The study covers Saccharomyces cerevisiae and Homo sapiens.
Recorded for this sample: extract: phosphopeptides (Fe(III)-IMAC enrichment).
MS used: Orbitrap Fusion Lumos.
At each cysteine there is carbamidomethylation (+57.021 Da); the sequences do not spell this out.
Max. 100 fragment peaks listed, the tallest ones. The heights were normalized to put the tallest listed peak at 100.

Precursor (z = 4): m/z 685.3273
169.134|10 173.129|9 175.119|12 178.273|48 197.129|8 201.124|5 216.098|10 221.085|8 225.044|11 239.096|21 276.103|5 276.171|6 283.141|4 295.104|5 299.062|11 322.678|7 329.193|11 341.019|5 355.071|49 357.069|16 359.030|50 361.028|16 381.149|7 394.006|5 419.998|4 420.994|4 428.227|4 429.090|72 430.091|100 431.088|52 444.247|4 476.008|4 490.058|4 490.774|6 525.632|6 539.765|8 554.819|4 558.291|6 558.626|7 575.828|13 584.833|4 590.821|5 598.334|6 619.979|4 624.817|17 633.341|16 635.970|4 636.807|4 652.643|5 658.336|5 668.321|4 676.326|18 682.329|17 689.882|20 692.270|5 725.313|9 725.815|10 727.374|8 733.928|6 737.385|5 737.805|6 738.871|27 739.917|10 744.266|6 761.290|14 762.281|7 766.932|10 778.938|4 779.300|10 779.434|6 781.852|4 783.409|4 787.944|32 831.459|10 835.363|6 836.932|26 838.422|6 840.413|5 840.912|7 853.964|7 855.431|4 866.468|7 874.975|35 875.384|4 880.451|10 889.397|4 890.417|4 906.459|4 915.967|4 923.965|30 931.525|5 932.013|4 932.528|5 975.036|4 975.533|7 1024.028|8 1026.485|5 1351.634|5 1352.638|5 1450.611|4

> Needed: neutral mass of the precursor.
Using (m/z − 1.00728) × 4, the mass is 2737.280 Da.

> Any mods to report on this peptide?
Yes. Mods: oxidation on M3 and phosphorylation on T20.

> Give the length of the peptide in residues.
25 amino acid residues.

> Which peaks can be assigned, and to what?
y1 +R = 175.119, y5^2+ = 322.678, y8^2+ +PRT(+79.97) = 539.765, y10^2+ +AV = 624.817, y11^2+ +D = 682.329, y12^2+ +L = 738.871, y14^2+ +PV = 836.932, y14^3+ = 558.291, y15^2+ +S = 880.451, y16^2+ +S = 923.965, y18^2+ +SI = 1024.028, b3 +AGM(+15.99) = 276.103, b7 = 692.270, b8 +S = 779.300, y8-H3PO4^2+ = 490.774, y10-H3PO4^2+ = 575.828, y11-H3PO4^2+ = 633.341, y12-H3PO4^2+ = 689.882, y14-H3PO4^2+ = 787.944, y15-H3PO4^2+ = 831.459, y16-H3PO4^2+ = 874.975, y17-H3PO4^2+ = 931.525, y18-H3PO4^2+ = 975.036, b8-H2O = 761.290, b8-NH3 = 762.281, y14^3+ iso1 = 558.626, y17-H3PO4^2+ iso1 = 932.013, y17-H3PO4^2+ iso2 = 932.528, y18-H3PO4^2+ iso1 = 975.533

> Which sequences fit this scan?
AGM(+15.99)SSNQSISSPVLDAVPRT(+79.97)PSRER
Confidence: fairly high
Could also be: AGM(+15.99)SSNQSISSPVLDAVPRTPS(+79.97)RER [very low]
These differ only in where the modification sits.

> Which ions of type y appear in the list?
y1, y5, y8, y10, y11, y12, y14, y15, y16 and y18.

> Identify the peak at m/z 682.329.
m/z 682.329 corresponds to y11^2+, i.e. the last 11 residues (DAVPRTPSRER), charge 2+.

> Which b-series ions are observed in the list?
b3, b7 and b8.

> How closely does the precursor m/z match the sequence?
The error is -2.0 ppm, given a calculated m/z of 685.3286.